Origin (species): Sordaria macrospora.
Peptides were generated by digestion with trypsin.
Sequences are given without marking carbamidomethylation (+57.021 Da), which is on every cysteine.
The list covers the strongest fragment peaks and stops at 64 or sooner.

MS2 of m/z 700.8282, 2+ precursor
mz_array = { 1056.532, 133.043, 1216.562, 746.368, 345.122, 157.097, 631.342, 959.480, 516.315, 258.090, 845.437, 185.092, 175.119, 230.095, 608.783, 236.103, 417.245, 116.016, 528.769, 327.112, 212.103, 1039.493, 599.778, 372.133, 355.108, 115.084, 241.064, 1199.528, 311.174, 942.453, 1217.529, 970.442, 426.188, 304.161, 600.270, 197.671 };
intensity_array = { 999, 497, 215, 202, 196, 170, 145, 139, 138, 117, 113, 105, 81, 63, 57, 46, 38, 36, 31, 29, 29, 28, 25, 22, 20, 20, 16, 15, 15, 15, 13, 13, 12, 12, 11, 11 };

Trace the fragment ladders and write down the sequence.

The precursor at m/z 700.8282 with charge 2+ has a neutral mass of 1399.642 Da.

From a start of water plus a proton (19.018), the y ions read from the C-terminal end:
y1 175.119: +156.101 = R
y2 304.161: +129.042 = E
y3 417.245: +113.084 = L/I
y4 516.315: +99.070 = V
y5 631.342: +115.027 = D
y6 746.368: +115.026 = D
y7 845.437: +99.069 = V
y8 959.480: +114.043 = N
y9 1056.532: +97.052 = P
y10 1216.562: +160.030 = C(+57.02)
Step from the last y ion to MH+: 184.09 = possibly P + S (order not shown)

b series, N-terminal residue first, counted from a proton (1.007):
b2 185.092: +184.085 = possibly P + S (order not shown)
b3 345.122: +160.030 = C(+57.02)

From these steps alone: [gap 184.085]CPNVDDVLER. L stands for leucine or isoleucine, which have the same mass.

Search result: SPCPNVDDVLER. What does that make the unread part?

184.085: SP, 184.085 by calculation
Peptide mass: 1399.640 Da (calculated).

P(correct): 99%
Peak labels:
immonium C(cam) 133.043
a2 157.097
y1 175.119
b2 185.092
int. PN 212.103
int. PC-CO 230.095
int. PC 258.090
y2 304.161
int. PNV 311.174
b3-H2O 327.112
b3 345.122
int. CPN 372.133
y3 417.245
y4 516.315
y9++ 528.769
y10-H2O++ 599.778
y10-NH3++ 600.270
y10++ 608.783
y5 631.342
y6 746.368
y7 845.437
y8-NH3 942.453
y8 959.480
y9 1056.532
y10-NH3 1199.528
y10 1216.562